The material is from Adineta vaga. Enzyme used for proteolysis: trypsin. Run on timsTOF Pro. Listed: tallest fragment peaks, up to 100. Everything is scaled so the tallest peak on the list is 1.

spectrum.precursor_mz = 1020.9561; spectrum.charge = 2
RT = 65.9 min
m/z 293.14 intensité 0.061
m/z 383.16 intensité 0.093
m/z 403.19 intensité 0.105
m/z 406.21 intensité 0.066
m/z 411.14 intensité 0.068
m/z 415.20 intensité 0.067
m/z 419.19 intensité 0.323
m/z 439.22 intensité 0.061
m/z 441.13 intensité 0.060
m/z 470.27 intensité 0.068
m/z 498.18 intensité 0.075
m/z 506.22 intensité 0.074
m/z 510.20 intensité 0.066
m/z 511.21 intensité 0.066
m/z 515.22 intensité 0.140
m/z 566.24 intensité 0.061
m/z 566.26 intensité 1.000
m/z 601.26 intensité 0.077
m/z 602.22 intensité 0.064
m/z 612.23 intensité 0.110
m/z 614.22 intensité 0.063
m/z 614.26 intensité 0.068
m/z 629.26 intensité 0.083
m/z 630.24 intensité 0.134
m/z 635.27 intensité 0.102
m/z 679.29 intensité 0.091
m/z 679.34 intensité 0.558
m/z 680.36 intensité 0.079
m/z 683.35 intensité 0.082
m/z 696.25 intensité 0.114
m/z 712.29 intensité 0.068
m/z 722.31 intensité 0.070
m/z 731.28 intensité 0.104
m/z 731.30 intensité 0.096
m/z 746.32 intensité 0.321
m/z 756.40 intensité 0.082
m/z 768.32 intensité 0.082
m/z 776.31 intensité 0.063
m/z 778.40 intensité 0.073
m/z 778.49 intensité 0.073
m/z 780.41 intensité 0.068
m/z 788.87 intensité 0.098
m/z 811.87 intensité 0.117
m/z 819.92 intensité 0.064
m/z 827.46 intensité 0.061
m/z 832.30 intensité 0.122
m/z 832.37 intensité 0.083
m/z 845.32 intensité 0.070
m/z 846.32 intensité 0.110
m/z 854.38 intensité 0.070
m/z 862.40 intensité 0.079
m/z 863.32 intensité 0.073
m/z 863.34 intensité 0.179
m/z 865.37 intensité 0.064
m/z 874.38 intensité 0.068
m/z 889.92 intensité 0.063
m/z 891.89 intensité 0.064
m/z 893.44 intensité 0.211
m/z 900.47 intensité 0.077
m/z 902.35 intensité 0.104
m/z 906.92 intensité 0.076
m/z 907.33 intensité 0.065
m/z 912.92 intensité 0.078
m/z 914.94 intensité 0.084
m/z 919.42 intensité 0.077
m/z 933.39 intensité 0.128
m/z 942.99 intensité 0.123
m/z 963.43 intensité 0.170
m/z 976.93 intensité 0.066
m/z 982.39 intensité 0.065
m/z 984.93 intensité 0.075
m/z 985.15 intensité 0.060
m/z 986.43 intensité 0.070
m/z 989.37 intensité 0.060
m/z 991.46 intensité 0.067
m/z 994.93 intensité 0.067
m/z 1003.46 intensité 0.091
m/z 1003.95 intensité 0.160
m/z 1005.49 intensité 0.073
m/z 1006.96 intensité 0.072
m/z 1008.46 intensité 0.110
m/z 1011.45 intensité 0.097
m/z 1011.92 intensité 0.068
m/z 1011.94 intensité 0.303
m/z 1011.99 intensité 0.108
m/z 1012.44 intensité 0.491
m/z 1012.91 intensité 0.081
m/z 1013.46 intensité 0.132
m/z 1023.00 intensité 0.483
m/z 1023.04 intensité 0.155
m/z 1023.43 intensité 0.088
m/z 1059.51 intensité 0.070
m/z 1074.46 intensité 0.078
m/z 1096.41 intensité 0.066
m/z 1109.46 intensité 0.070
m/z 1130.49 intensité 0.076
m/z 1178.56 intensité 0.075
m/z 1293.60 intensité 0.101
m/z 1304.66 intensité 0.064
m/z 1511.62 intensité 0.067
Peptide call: ESTTNNTDGLDDVIFDER
Probability: 0.99
PTMs: none; Formula: C83H129N23O37; Theoretical neutral mass: 2039.8920 Da; Precursor error: +2.8 ppm; Explained intensity: 39%; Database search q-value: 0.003; Termini: one end was not made by the enzyme; Residues the ladder does not order: E1-S2, N5-T7, G9-L10, D16-R18
Ion assignments: 419.19 [y(3)+] | 515.22 [b(5)-H2O+] | 566.26 [y(4)+] | 629.26 [b(6)-H2O+] | 630.24 [b(6)-NH3+] | 679.34 [y(5)+] | 731.28 [b(7)-NH3+] | 778.40 [y(6)+] | 811.87 [y(14)++] | 845.32 [b(8)-H2O+] | 846.32 [b(8)-NH3+] | 862.40 [y(15)++] | 863.34 [b(8)+] | 893.44 [y(7)+] | 902.35 [b(9)-H2O+] | 912.92 [y(16)++] | 1008.46 [y(8)+] | 1011.94 [precursor-H2O++] | 1012.44 [precursor-NH3++] | 1178.56 [y(10)+] | 1293.60 [y(11)+]